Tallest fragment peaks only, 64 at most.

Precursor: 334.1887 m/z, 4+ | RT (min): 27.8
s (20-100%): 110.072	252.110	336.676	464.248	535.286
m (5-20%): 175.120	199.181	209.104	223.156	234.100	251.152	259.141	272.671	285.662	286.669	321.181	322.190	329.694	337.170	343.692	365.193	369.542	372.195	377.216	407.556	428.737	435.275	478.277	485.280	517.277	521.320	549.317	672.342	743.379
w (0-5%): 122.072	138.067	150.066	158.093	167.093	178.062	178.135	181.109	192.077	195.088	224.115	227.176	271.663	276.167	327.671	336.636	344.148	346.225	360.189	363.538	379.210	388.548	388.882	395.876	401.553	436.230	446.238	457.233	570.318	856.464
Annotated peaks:
110.072 imm H
158.093 y1-NH3+
167.093 int GH-CO
175.120 y1+
181.109 int AH-CO
195.088 int GH
199.181 int IL-CO
209.104 int AH
223.156 int HI-CO
224.115 y4-NH3++
227.176 int IL
251.152 int HI
252.110 int GGH
259.141 y2-NH3+
276.167 y2+
322.190 int LAH
327.671 y6-H2O++
336.676 y6++
360.189 y3-NH3+
365.193 b4+
369.542 y10+++
372.195 y7++
377.216 y3+
388.548 y11+++
388.882 y11+++ 13C
407.556 y12+++
428.737 y8++
435.275 int HILA
446.238 y4-H2O+
464.248 y4+
478.277 b5+
485.280 y9++
517.277 y5-H2O+
535.286 y5+
672.342 y6+
743.379 y7+
856.464 y8+
Sequence: IGGHILAHASTTR
Conf.: 99%
Elemental formula: C57H96N20O17
Calculated mass: 1332.7262 Da
Intensity explained: 78%
Backbone bonds with an ion: 12 of 12
Organism: Homo sapiens
Neutral mass: 1332.726 Da
Order not fixed by the main ion series: none

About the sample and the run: The sample was prepared from Homo sapiens. Fragmentation was carried out by HCD.